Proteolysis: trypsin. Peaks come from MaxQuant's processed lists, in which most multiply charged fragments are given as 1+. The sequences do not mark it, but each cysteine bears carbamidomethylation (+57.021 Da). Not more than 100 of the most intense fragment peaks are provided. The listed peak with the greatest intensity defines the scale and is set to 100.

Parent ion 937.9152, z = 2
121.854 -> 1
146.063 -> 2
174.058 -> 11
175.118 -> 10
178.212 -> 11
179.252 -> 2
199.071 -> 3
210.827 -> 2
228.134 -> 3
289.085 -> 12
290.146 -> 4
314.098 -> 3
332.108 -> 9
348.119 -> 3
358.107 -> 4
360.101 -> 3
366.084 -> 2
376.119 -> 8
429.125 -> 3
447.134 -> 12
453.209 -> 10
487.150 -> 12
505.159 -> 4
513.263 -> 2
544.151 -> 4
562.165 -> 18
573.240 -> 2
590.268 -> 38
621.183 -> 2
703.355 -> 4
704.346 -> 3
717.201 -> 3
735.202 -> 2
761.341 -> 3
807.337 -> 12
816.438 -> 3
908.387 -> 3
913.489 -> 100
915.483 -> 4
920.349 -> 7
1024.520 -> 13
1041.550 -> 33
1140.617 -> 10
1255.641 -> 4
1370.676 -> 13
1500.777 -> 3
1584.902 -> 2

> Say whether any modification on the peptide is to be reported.
Yes, it is modified: acetylation on the N-terminus.

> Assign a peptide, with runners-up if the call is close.
[Acetyl]-MDSEDDVQPLIHYDR
Est. probability: 99%
Other contenders: none close

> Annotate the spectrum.
913.49 (y7) | 590.27 (y4) | 1041.55 (y8) | 1370.68 (y11) | 1024.52 (y8-NH3) | 289.09 (b2) | 487.15 (b4-H2O) | 447.13 (internal DSED) | 174.06 (b1) | 453.21 (y3) | 1140.62 (y9) | 175.12 (y1) | 332.11 (internal DSE) | 376.12 (b3) | 358.11 (b3-H2O) | 505.16 (b4) | 703.36 (y5) | 1255.64 (y10) | 290.15 (y2) | 717.20 (b6-H2O) | 314.10 (internal DSE-H2O) | 348.12 (a3) | 360.10 (internal EDD) | 228.13 (internal VQ) | 816.44 (y6) | 573.24 (y4-NH3) | 146.06 (a1)

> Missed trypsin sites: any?
None.

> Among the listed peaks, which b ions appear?
b1, b2, b3 and b4.

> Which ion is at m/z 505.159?
You are looking at b4 at m/z 505.159, which corresponds to the first 4 residues (MDSE), charge 1+.